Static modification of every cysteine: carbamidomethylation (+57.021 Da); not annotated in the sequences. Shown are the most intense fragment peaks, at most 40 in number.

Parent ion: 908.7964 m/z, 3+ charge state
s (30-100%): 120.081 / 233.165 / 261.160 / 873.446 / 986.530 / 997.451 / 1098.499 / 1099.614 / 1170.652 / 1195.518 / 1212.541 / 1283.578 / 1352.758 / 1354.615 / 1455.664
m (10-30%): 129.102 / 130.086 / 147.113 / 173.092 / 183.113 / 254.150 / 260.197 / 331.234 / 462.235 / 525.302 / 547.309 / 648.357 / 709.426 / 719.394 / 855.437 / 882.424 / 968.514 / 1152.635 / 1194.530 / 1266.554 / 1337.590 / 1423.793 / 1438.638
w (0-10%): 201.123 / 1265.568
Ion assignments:
120.081: F immonium
129.102: y1-H2O
130.086: y1-NH3
147.113: y1
173.092: int(TA)
183.113: int(IS-H2O)
201.123: int(IS)
233.165: a2
260.197: y2
261.160: b2
331.234: y3
462.235: b4
525.302: int(PNSII)
547.309: y5
648.357: y6
719.394: y7
855.437: b8-H2O
873.446: b8
882.424: y8
968.514: b9-H2O
986.530: b9
997.451: y9
1098.499: y10
1099.614: b10
1152.635: b11-H2O
1170.652: b11
1194.530: y11-H2O
1195.518: y11-NH3
1212.541: y11
1265.568: y12-H2O
1266.554: y12-NH3
1283.578: y12
1337.590: y13-NH3
1352.758: b13-H2O
1354.615: y13
1423.793: b14-H2O
1438.638: y14-NH3
1455.664: y14
Possible sequences:
#1 FISNPNSIILAVTAANTDM(+31.99)ATSEALK [90%]
PTMs: dioxidation on M19; Elemental formula: C117H194N30O42S; Calculated mass: 2723.3688 Da; Error: -0.5 ppm; Explained intensity: 97%; Residues whose order the peaks leave open: F1-I2, S3-N4, P5-I8, S22-E23

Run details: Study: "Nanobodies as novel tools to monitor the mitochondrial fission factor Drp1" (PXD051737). Organism(s): Homo sapiens. Conditions of this sample: strain: HEK293; material: cell lysate pull-down (bound fraction); extract: nanotrap immunoprecipitation. The sample was digested using trypsin. Which instrument? Q Exactive HF. Multiply charged fragments may be listed at their singly charged m/z, since the data were charge-deconvoluted.